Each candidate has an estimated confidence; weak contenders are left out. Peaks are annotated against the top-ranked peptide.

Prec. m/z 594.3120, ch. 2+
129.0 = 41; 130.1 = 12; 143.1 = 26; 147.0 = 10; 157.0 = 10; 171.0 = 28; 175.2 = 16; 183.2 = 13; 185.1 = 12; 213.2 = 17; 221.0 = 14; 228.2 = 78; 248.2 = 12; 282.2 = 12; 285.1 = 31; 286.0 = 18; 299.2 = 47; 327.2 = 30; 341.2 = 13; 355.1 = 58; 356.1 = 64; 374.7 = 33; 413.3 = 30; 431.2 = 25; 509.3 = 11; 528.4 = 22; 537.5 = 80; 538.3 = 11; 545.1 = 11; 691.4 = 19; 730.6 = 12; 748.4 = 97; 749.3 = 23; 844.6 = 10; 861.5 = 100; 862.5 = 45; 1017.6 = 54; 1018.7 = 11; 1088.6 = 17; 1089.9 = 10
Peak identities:
y1 +R: 175.2
y3 +HT: 413.3
y4 +D: 528.4
y5 +Y: 691.4
y6 +G: 748.4
y6^2: 374.7
y7 +L: 861.5
y7^2: 431.2
y9 +GV: 1017.6
y9^2: 509.3
y10 +A: 1088.6
y10^2: 545.1
b2 +VA: 171.0
b3 +G: 228.2
b4 +V: 327.2
a2: 143.1
y6 13C: 749.3
y7 13C: 862.5
y9 13C: 1018.7
Proposed sequence: VAGVLGYDHTR, 0.99
Elemental formula: C52H82N16O16
Calculated mass: 1186.6095 Da
Bond coverage: 9 of 10
From protein: Glucosidase (MSMEG_0502, A0QPS6)
Position in protein: 175-185
Species: Mycolicibacterium smegmatis
Order not shown by the fragments: H9-T10

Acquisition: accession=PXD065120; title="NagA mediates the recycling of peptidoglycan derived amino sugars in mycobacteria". Sampled organism(s): Mycolicibacterium smegmatis. Conditions of this sample: material: whole cells; medium: Middlebrook 7H9; time: mid-exponential phase (OD600 0.8); genotype: nagA deletion mutant. Proteins were cut into peptides with trypsin. MS/MS acquired on Orbitrap Fusion. MS2 resolution: low (0.5 m/z tolerance).